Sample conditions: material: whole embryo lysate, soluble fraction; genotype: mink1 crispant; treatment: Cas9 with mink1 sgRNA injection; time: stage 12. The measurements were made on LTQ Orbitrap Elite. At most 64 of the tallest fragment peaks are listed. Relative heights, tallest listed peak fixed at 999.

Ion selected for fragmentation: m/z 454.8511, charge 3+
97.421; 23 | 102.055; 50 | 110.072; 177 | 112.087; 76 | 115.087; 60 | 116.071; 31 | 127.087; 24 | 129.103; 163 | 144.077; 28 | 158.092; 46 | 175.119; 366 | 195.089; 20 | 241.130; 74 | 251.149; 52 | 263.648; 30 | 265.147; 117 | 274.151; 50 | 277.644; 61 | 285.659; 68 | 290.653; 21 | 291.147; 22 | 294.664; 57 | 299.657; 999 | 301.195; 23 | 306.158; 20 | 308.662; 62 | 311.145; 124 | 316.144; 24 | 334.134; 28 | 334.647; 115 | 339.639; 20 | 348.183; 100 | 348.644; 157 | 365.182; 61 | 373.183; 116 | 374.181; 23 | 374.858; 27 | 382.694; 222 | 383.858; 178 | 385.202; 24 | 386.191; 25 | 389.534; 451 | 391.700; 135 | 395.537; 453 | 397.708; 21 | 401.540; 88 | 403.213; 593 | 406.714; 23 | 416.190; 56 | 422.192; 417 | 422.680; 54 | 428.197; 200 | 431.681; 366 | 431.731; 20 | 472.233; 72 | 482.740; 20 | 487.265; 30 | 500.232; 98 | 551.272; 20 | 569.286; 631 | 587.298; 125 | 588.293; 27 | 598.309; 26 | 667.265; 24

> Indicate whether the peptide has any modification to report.
Yes. Reportable: phosphorylation on S5 and phosphorylation on S7.

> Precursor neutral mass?
1361.531 Da, which is the difference m/z − 1.00728 multiplied by 3.

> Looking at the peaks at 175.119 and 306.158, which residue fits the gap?
The gap amounts to 131.039; the matching residue is methionine (M) at residue mass 131.040.

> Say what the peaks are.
{"112.087": "imm(R-NH3)", "158.092": "y1-NH3", "175.119": "y1", "241.130": "b2-NH3", "265.147": "b4++", "299.657": "b5-H3PO4++", "306.158": "y2", "334.134": "y5++", "339.639": "b5-H2O++", "348.183": "b6-H3PO4++", "348.644": "b5++", "373.183": "b3", "374.181": "b3 M+1", "385.202": "y3-H2O", "386.191": "y3-NH3", "403.213": "y3", "422.192": "precursor-H3PO4+++", "431.681": "b7-H3PO4++", "472.233": "y4-H3PO4", "569.286": "y5-H3PO4", "598.309": "b5-H3PO4", "667.265": "y5"}

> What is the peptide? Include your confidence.
TRDRS(+79.97)PS(+79.97)PMR (confident, 99%)

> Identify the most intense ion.
The signal at m/z 299.657 is annotated b5-H3PO4++: the first 5 residues (TRDRS), charge 2+ after loss of phosphoric acid.